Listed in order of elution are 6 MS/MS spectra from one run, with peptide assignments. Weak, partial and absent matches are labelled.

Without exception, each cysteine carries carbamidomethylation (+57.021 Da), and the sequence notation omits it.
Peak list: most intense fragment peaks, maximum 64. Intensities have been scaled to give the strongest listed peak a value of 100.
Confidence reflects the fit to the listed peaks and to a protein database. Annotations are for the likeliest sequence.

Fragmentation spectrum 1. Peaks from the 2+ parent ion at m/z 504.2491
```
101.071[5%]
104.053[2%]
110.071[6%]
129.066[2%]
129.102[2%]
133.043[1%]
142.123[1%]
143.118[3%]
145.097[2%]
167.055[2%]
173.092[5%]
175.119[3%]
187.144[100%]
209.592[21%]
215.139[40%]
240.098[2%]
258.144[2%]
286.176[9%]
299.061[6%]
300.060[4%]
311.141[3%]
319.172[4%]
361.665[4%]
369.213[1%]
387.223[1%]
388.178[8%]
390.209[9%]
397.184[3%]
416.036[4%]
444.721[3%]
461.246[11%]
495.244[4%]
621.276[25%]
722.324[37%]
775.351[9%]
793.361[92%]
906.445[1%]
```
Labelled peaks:
y1 +R: 175.119
y3 +GS: 319.172
y4 +A: 390.209
y5 +A: 461.246
y6 +C: 621.276
y6²⁺: 311.141
y7 +T: 722.324
y7²⁺: 361.665
y8 +A: 793.361
y8²⁺: 397.184
y9 +L: 906.445
b2 +TL: 215.139
b3 +A: 286.176
b4 +T: 387.223
y8-H2O: 775.351
y8-H2O²⁺: 388.178
y9-H2O²⁺: 444.721
b4-H2O: 369.213
a2: 187.144
parent-H2O²⁺: 495.244
internal-AG-CO: 101.071
internal-AG: 129.066
internal-AT-CO: 145.097
internal-AT: 173.092
C(cam) immonium: 133.043
Top hit: TLATCAAGSR
How sure: confident
Alternatives: none close

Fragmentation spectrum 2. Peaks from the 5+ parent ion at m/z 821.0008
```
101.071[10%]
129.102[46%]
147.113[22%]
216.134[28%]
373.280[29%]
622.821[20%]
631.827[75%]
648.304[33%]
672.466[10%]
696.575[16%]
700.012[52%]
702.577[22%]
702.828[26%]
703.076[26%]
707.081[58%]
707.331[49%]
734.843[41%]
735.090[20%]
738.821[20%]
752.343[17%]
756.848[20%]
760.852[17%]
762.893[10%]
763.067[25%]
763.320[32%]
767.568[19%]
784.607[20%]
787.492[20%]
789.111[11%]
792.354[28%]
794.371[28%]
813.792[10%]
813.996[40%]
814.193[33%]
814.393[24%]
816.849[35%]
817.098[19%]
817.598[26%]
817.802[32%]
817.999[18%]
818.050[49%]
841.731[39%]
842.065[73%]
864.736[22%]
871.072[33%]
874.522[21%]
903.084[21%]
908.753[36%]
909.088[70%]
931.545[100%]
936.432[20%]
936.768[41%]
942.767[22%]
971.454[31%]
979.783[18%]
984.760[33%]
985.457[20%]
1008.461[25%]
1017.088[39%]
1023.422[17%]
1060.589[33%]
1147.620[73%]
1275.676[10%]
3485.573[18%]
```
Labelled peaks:
y1 +K: 147.113
y3 +LL: 373.280
y6 +SVI: 672.466
y7 +D: 787.492
y8 +S: 874.522
y9 +G: 931.545
y10 +E: 1060.589
y11 +S: 1147.620
y12 +Q: 1275.676
b17²⁺: 971.454
b21³⁺: 794.371
b22³⁺ +A: 818.050
b23³⁺ +A: 841.731
b25³⁺ +SN: 908.753
y1-H2O: 129.102
Q immonium: 101.071
b23³⁺ isotope: 842.065
b25³⁺ isotope: 909.088
Top hit: DSGTLHHPHHHHSVPHQPDNLAASNTQSEGSDSVILLK isolated at M+1
How sure: likely
Alternatives: none close

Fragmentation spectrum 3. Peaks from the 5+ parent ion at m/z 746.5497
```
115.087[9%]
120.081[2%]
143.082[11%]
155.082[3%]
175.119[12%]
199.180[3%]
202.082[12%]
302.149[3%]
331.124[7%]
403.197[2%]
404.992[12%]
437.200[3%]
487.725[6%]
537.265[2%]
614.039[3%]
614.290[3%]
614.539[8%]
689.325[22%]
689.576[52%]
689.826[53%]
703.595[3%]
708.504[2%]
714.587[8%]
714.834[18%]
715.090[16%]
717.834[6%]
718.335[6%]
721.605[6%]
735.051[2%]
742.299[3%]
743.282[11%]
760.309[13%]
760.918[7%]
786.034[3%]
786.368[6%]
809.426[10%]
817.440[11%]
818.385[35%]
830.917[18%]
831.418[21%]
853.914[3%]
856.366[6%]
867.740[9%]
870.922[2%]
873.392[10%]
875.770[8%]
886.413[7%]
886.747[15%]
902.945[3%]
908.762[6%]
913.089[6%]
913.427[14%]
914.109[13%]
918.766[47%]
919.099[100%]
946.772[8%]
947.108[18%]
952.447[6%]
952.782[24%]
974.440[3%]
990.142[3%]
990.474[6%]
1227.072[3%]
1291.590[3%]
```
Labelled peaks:
y1 +R: 175.119
y19³⁺: 786.034
y20²⁺ +P: 1227.072
y20³⁺: 818.385
y22³⁺ +GF: 886.413
y23³⁺ +P: 918.766
y24³⁺ +T: 952.447
y25³⁺ +I: 990.142
b2 +SN: 202.082
b3 +E: 331.124
b7: 760.309
b8 +I: 873.392
b9 +T: 974.440
b7-H2O: 742.299
b7-NH3: 743.282
b8-NH3: 856.366
internal-PGF: 302.149
internal-TPGF: 403.197
F immonium: 120.081
y19³⁺ isotope: 786.368
y22³⁺ isotope: 886.747
y23³⁺ isotope: 919.099
y24³⁺ isotope: 952.782
y25³⁺ isotope: 990.474
Top hit: SNENSEVITPGFPPNHDQGEQYEHNRVHKPDR isolated at M+1
How sure: probable
Alternatives: none close

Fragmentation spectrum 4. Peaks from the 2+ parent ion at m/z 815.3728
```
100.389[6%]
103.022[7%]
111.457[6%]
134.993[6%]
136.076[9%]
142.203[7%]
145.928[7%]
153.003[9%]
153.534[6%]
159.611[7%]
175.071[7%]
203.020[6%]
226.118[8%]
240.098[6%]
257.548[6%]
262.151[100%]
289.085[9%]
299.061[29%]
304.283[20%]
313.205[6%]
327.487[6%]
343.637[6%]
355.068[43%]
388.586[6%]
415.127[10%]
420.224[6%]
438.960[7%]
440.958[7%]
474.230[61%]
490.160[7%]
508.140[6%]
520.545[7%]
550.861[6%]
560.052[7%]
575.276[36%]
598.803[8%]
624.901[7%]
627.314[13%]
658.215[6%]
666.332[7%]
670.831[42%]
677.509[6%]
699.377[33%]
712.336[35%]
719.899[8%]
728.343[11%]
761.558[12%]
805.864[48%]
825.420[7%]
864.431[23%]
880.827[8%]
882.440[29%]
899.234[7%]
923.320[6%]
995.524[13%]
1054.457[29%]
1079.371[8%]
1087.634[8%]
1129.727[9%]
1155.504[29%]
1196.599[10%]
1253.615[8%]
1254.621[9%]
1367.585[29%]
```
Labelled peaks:
y2 +SR: 262.151
y4 +PD: 474.230
y5 +T: 575.276
y6 +H: 712.336
y7 +L: 825.420
y8 +G: 882.440
y9 +L: 995.524
y12 +GGS: 1196.599
y12²⁺: 598.803
y13 +G: 1253.615
y13²⁺: 627.314
y14²⁺ +S: 670.831
y15²⁺ +D: 728.343
y8-H2O: 864.431
y13 isotope: 1254.621
Top hit: (+43.01)-MDSGGGSLGLHTPDSR
How sure: confident
Alternatives: none close

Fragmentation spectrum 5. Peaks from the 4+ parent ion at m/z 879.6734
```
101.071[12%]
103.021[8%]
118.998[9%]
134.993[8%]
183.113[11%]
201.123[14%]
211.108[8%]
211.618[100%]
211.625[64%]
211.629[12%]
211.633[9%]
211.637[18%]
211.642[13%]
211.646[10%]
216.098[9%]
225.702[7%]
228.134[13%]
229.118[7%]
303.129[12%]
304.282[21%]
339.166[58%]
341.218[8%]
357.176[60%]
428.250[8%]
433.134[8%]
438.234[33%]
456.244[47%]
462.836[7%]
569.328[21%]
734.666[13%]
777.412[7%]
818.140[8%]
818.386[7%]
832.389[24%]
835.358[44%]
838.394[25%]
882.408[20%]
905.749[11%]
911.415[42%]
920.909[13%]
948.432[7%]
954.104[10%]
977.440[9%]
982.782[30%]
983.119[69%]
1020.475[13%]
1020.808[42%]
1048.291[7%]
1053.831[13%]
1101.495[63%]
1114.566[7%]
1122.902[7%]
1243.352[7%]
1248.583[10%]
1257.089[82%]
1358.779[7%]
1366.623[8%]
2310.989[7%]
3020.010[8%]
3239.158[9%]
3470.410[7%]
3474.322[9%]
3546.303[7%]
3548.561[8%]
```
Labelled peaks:
y14²⁺: 835.358
y19²⁺: 1101.495
y19³⁺: 734.666
y22²⁺ +PLT: 1257.089
y22³⁺: 838.394
y26³⁺: 982.782
y27³⁺ +L: 1020.475
b2 +EV: 229.118
b3 +Q: 357.176
b4 +V: 456.244
b5 +L: 569.328
y22-NH3²⁺: 1248.583
b2-H2O: 211.108
b3-H2O: 339.166
b4-H2O: 438.234
a2: 201.123
a4: 428.250
internal-SQ: 216.098
internal-VQ: 228.134
internal-SQS: 303.129
internal-QVL: 341.218
Q immonium: 101.071
y26³⁺ isotope: 983.119
y27³⁺ isotope: 1020.808
Top hit: EVQVLSQSMPLTPHQAVPSGERPYMCVECGK isolated at M+1
How sure: possible
Alternatives: none close

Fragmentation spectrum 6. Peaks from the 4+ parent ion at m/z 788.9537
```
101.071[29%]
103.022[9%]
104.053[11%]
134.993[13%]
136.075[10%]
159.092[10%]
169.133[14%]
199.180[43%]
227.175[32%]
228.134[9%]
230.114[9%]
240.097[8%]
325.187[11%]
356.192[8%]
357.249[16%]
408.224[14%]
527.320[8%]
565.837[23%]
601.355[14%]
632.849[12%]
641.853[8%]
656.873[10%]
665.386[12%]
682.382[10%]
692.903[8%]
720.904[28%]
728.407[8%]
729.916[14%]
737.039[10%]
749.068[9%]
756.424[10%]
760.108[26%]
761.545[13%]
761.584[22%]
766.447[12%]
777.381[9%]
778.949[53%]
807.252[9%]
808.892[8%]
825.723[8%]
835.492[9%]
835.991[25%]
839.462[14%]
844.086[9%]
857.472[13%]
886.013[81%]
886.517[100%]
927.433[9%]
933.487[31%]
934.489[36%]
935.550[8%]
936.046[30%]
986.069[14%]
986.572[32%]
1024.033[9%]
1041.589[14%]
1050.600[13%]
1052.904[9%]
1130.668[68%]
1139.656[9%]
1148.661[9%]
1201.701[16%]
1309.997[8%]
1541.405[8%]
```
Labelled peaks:
y3 +PIK: 357.249
y10: 1130.668
y10²⁺: 565.837
y11 +A: 1201.701
y11²⁺: 601.355
y12²⁺ +Q: 665.386
y14²⁺ +VQ: 778.949
y15²⁺ +I: 835.492
y16²⁺ +T: 886.013
y17²⁺ +V: 935.550
y18²⁺ +T: 986.069
b2 +II: 227.175
b5 +QTA: 527.320
b7 +QT: 756.424
b8 +T: 857.472
y12-NH3²⁺: 656.873
y13-NH3²⁺: 720.904
y19-NH3²⁺: 1041.589
y21-NH3²⁺: 1139.656
b8-H2O: 839.462
a2: 199.180
internal-VQ: 228.134
internal-QT: 230.114
internal-PVQ: 325.187
internal-VQQ: 356.192
Q immonium: 101.071
y15²⁺ isotope: 835.991
y16²⁺ isotope: 886.517
y17²⁺ isotope: 936.046
y18²⁺ isotope: 986.572
Top hit: IIQTAQTTPVQTVTIVQQAPLGQHQLPIK isolated at M+1
How sure: probable
Alternatives: none close

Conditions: The material is from Homo sapiens. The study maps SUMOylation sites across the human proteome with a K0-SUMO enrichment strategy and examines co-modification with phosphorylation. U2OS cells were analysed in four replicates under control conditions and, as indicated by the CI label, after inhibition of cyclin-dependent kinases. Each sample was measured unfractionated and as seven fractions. Sample conditions: strain: U2OS; material: cells; extract: SUMO-modified peptides enriched; method: Q Exactive HF, unfractionated; fraction: unfractionated. The digestion used trypsin. Frag. method: HCD.